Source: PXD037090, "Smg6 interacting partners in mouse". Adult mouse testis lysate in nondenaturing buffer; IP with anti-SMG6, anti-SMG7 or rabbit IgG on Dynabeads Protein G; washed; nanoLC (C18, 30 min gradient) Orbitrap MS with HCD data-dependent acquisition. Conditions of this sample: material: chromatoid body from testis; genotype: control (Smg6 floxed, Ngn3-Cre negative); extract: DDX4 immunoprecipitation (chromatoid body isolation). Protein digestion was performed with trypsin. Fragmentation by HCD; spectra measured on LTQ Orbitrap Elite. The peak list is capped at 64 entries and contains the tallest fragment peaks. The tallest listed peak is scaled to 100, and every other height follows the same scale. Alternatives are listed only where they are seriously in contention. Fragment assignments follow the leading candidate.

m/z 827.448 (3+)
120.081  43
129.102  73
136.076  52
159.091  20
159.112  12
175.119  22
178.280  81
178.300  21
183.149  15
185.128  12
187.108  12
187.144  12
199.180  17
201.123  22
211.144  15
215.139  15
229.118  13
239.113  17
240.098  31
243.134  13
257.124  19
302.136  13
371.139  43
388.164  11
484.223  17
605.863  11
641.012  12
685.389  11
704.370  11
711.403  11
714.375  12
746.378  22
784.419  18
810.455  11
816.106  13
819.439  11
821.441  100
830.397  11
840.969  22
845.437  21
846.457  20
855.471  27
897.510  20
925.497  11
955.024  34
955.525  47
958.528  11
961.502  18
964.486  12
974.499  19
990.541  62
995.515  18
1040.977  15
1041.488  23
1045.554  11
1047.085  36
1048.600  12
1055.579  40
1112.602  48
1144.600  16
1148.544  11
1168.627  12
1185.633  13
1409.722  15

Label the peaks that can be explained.
175.12 = y1 | 746.38 = y6 | 845.44 = y7 | 958.53 = y8 | 1055.58 = y9 | 784.42 = y13²⁺ | 840.97 = y14²⁺ | 897.51 = y15²⁺ | 955.02 = y16²⁺ | 990.54 = y17²⁺ | 1047.09 = y18²⁺ | 1112.60 = y19²⁺ | 257.12 = b2 | 388.16 = b3 | 239.11 = b2-H2O | 240.10 = b2-NH3 | 371.14 = b3-NH3 | 484.22 = b4-NH3 | 704.37 = b12-H2O²⁺ | 1144.60 = b20-H2O²⁺ | 821.44 = precursor-H2O³⁺ | 159.11 = internal-VS-CO | 183.15 = internal-PL-CO | 185.13 = internal-LA | 187.11 = internal-VS | 201.12 = internal-DI-CO | 211.14 = internal-PL | 215.14 = internal-LE-CO | 229.12 = internal-DI | 243.13 = internal-LE | 955.53 = y16²⁺+i

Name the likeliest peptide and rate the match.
{"QQMLADILNRLEPLVSQENLR": "high"}

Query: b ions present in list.
b2 and b3.

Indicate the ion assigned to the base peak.
Peak m/z 821.441 -> precursor-H2O³⁺: the whole peptide after loss of water.

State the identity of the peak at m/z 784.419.
It is y13²⁺ at m/z 784.419: the last 13 residues (NRLEPLVSQENLR), charge 2+.